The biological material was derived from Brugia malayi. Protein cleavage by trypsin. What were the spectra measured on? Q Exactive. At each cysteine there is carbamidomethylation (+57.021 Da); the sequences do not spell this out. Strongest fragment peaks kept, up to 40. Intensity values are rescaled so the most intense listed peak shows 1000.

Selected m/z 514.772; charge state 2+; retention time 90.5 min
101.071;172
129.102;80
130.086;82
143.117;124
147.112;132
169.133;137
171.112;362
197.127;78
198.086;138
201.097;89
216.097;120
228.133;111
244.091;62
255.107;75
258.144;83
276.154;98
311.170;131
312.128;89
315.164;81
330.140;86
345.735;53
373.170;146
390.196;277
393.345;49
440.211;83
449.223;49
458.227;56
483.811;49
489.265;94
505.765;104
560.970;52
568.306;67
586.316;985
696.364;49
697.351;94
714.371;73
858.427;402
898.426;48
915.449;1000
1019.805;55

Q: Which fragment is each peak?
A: 147.112 y1 | 276.154 y2 | 390.196 y3 | 489.265 y4 | 586.316 y5 | 714.371 y6 | 858.427 y8 | 915.449 y9 | 458.227 y9++ | 171.112 b2 | 228.133 b3 | 315.164 b4 | 129.102 y1-H2O | 130.086 y1-NH3 | 258.144 y2-H2O | 373.170 y3-NH3 | 568.306 y5-H2O | 696.364 y6-H2O | 697.351 y6-NH3 | 898.426 y9-NH3 | 449.223 y9-H2O++ | 143.117 a2 | 505.765 parent-H2O++ | 169.133 internal-PV-CO | 197.127 internal-PV | 198.086 internal-SQ-H2O | 216.097 internal-SQ | 244.091 internal-NE | 311.170 internal-PVN | 330.140 internal-GGSQ | 440.211 internal-PVNE | 101.071 imm(Q)

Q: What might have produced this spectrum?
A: IGGSQPVNEK [0.99]

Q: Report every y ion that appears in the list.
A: y1, y2, y3, y4, y5, y6, y8 and y9.

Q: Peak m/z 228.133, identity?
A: The ion at m/z 228.133 is b3, corresponding to the first 3 residues (IGG), charge 1+.